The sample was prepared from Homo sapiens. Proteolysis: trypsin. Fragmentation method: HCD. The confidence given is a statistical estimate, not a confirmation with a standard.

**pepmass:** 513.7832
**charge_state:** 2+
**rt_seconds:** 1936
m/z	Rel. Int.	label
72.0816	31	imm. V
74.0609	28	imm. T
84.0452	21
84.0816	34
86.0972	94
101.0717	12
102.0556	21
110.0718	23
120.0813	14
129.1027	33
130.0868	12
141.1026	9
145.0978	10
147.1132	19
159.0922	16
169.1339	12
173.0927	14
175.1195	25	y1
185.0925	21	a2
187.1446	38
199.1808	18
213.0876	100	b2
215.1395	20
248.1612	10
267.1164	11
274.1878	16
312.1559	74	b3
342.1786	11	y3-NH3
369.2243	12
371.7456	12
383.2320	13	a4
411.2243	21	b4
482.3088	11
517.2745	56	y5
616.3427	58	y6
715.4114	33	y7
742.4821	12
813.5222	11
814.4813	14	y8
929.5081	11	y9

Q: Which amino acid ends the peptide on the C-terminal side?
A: It is arginine (R).

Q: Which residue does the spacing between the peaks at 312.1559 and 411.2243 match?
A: The gap amounts to 99.0684; the matching residue is valine (V) at residue mass 99.0684.

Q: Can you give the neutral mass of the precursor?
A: 1025.552 Da = 2 × (m/z − 1.00728).

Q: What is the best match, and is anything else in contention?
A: PDVVVGTPSR [99%]

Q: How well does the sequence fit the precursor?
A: A theoretical m/z of 513.7826 puts the error at +1.3 ppm.

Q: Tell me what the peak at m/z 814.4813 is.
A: The peak at m/z 814.4813 is y8: the last 8 residues (VVVGTPSR), charge 1+.